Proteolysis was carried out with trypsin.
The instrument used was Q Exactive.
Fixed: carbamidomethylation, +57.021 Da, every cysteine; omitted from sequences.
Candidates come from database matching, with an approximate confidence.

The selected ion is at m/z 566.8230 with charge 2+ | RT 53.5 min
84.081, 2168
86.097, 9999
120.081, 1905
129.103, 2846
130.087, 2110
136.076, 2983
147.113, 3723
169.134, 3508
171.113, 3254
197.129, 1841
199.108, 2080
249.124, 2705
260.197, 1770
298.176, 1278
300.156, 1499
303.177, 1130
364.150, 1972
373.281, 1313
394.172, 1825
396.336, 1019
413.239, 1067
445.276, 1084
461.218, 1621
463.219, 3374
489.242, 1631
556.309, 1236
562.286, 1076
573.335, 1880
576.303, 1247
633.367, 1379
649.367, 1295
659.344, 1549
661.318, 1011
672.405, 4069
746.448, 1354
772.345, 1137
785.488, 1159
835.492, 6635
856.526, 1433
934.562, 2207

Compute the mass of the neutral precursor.
A neutral mass of 1131.631 Da follows from (m/z − 1.00728) × 2.

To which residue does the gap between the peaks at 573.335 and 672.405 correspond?
It works out to 99.070, which fits valine (V) (residue mass 99.068).

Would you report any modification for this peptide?
Modifications to report: none.

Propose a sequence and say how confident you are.
EFALVQNLAK
Assignment confidence: 98%
Other possibilities: nothing close

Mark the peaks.
| m/z | ion |
|---|---|
| 147.113 | y1 +K |
| 445.276 | y4 +NLA |
| 573.335 | y5 +Q |
| 672.405 | y6 +V |
| 785.488 | y7 +L |
| 856.526 | y8 +A |
| 129.103 | y1-H2O |
| 130.087 | y1-NH3 |
| 556.309 | y5-NH3 |
| 249.124 | a2 |
| 84.081 | imm. K-NH3 |
| 86.097 | imm. L/I |
| 120.081 | imm. F |